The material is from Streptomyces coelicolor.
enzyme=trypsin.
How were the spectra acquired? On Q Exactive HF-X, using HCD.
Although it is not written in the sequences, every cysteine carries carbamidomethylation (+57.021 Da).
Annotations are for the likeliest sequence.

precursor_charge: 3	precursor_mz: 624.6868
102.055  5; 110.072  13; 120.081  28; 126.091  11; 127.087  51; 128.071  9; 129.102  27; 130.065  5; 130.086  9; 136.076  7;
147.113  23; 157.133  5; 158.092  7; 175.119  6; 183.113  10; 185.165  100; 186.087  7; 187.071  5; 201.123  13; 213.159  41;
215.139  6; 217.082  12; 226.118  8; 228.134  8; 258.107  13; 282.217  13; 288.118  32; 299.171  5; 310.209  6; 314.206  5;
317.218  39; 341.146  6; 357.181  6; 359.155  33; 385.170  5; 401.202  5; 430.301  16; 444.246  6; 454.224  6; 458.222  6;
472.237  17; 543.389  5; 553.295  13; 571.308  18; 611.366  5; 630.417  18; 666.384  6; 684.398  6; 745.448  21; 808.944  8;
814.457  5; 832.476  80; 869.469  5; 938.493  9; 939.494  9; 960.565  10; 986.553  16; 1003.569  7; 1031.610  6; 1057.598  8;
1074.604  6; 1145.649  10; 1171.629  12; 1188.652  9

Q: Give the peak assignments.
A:
  147.113 y1 +K
  317.218 y3 +GL
  430.301 y4 +I
  543.389 y5 +L
  630.417 y6 +S
  745.448 y7 +D
  832.476 y8 +S
  1003.569 y9 +K[Carbamyl]
  1074.604 y10 +A
  1188.652 y11 +N
  213.159 b2 +VL
  314.206 b3 +T
  571.308 b6 +DAA
  684.398 b7 +I
  869.469 b9 +NA
  129.102 y1-H2O
  130.086 y1-NH3
  814.457 y8-H2O
  986.553 y9-NH3
  1057.598 y10-NH3
  1171.629 y11-NH3
  553.295 b6-H2O
  666.384 b7-H2O
  185.165 a2
  158.092 int NA-CO
  183.113 int SL-H2O
  186.087 int NA
  187.071 int DA
  201.123 int SL
  215.139 int LT
  217.082 int TD
  228.134 int IN
  258.107 int DAA
  288.118 int TDA
  299.171 int AIN
  359.155 int TDAA
  401.202 int LTDA

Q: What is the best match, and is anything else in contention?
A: VLTDAAINAK[Carbamyl]SDSLIGLK [0.90]

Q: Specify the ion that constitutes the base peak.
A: The ion a2 accounts for m/z 185.165: the first 2 residues (VL), charge 1+, minus CO.

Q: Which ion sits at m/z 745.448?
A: m/z 745.448 is due to y7, that is, the last 7 residues (DSLIGLK), charge 1+.